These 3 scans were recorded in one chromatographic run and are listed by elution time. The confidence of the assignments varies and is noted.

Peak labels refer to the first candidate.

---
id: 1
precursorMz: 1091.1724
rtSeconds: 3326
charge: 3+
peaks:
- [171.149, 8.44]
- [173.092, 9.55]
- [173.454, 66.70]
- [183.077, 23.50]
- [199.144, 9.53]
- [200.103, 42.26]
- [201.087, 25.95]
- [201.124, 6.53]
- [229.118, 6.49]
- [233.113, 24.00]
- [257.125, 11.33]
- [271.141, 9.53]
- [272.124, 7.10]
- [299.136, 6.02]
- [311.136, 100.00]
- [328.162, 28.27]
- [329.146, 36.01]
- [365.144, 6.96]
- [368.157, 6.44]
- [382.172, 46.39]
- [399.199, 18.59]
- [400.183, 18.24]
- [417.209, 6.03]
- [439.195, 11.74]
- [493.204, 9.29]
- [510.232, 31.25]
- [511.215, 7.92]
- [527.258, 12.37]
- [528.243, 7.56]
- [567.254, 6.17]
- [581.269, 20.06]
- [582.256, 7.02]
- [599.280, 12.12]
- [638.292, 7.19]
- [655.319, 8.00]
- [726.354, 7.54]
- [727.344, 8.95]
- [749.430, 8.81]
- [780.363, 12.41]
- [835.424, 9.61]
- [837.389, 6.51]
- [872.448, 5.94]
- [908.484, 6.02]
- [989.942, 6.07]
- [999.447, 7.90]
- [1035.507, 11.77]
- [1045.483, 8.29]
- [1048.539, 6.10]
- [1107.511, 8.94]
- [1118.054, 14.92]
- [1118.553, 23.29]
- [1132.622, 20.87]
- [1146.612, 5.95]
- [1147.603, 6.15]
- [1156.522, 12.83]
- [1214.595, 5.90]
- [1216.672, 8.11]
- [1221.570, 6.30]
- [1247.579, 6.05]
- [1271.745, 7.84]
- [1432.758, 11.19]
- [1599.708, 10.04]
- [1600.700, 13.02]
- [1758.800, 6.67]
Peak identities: 233.113 is y2 +VD | 1045.483 is y21++ | 201.087 is b2 +EA | 329.146 is b3 +Q | 400.183 is b4 +A | 528.243 is b5 +Q | 599.280 is b6 +A | 727.344 is b7 +Q | 1758.800 is y17-H2O | 183.077 is b2-H2O | 311.136 is b3-H2O | 382.172 is b4-H2O | 510.232 is b5-H2O | 511.215 is b5-NH3 | 581.269 is b6-H2O | 582.256 is b6-NH3 | 780.363 is b8-H2O | 173.092 is a2 | 171.149 is int VV-CO | 199.144 is int VV | 200.103 is int AQ | 201.124 is int EV-CO | 229.118 is int EV | 257.125 is int QQ | 271.141 is int AQA | 272.124 is int AEA | 328.162 is int QAQ | 399.199 is int AQAQ
Rank 1: EAQAQAQAQQQAGANAGSDKKDEDVAEAEVVD
Reliability: 0.90

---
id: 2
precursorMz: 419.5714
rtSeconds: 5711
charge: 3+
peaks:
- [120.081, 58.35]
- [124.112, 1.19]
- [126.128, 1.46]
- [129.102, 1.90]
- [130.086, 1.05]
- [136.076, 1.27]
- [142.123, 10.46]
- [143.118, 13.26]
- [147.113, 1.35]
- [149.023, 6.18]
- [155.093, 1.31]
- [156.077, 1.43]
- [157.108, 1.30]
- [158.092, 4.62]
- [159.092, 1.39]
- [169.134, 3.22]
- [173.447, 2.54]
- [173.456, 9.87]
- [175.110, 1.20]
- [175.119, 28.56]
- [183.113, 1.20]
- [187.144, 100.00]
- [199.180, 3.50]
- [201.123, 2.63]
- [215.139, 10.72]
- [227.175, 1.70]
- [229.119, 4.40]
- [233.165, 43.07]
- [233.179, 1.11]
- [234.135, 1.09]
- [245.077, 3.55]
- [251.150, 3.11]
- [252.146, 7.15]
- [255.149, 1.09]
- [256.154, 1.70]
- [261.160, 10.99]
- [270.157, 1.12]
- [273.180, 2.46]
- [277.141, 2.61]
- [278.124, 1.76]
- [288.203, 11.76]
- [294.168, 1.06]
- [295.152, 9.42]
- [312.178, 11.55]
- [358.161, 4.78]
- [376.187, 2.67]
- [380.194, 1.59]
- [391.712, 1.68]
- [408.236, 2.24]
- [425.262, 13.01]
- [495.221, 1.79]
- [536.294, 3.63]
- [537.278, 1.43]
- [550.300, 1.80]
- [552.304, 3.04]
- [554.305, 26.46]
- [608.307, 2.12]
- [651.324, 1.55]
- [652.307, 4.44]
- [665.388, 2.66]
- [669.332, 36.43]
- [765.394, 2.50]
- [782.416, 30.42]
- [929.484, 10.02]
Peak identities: 175.119 is y1 +R | 312.178 is y2 +H | 425.262 is y3 +I | 554.305 is y4 +E | 669.332 is y5 +D | 782.416 is y6 +L | 391.712 is y6++ | 929.484 is y7 +F | 215.139 is b2 +TI | 157.108 is y1-H2O | 158.092 is y1-NH3 | 294.168 is y2-H2O | 295.152 is y2-NH3 | 408.236 is y3-NH3 | 536.294 is y4-H2O | 537.278 is y4-NH3 | 651.324 is y5-H2O | 652.307 is y5-NH3 | 765.394 is y6-NH3 | 187.144 is a2 | 199.180 is int IL-CO | 201.123 is int LD-CO | 227.175 is int IL | 229.119 is int LD | 233.165 is int LF-CO | 245.077 is int DE | 251.150 is int IH | 261.160 is int LF | 358.161 is int LDE | 376.187 is int FLD | 380.194 is int EIH | 495.221 is int DEIH | 120.081 is imm F
Rank 1: TILFLDEIHR
Reliability: 0.99

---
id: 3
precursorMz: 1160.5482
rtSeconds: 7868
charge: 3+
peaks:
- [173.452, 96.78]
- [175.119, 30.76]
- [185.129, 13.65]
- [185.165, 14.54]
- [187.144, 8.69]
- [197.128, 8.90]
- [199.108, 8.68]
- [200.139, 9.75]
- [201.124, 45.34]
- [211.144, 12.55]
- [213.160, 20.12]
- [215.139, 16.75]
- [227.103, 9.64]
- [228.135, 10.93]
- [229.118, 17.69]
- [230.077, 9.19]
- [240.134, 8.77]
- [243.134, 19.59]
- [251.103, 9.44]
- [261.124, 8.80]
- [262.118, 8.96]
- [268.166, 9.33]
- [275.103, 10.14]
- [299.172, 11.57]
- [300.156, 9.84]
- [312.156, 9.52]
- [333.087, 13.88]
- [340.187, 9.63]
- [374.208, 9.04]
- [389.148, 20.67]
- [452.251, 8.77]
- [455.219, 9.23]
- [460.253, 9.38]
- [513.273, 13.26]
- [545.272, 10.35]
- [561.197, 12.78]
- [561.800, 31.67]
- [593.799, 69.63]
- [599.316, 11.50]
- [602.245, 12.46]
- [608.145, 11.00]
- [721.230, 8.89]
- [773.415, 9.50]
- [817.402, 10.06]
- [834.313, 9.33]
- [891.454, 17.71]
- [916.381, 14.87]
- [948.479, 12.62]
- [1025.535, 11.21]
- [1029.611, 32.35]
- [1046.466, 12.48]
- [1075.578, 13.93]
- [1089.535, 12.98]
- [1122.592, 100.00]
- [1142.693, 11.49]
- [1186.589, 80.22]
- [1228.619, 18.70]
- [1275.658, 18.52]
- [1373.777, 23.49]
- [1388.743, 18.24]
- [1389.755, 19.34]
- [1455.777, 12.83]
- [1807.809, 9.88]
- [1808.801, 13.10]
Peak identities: 175.119 is y1 +R | 460.253 is y4 +GID | 1089.535 is y11 | 545.272 is y11++ | 1186.589 is y12 +P | 593.799 is y12++ | 602.245 is b6 | 1025.535 is y11-CH4SO | 513.273 is y11-CH4SO++ | 1122.592 is y12-CH4SO | 561.800 is y12-CH4SO++
Rank 1: GNEEATPEIDESFVEALEYGLPPTGGM(ox)GIGIDR
Reliability: 0.60
Runners-up: other (confidence 0.40)

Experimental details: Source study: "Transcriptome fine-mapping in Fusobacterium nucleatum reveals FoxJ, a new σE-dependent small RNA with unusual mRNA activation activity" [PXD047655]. The sample was obtained from Fusobacterium nucleatum subsp. nucleatum ATCC 23726. Proteolysis: trypsin. Instrument: Orbitrap Fusion (fragmentation by HCD).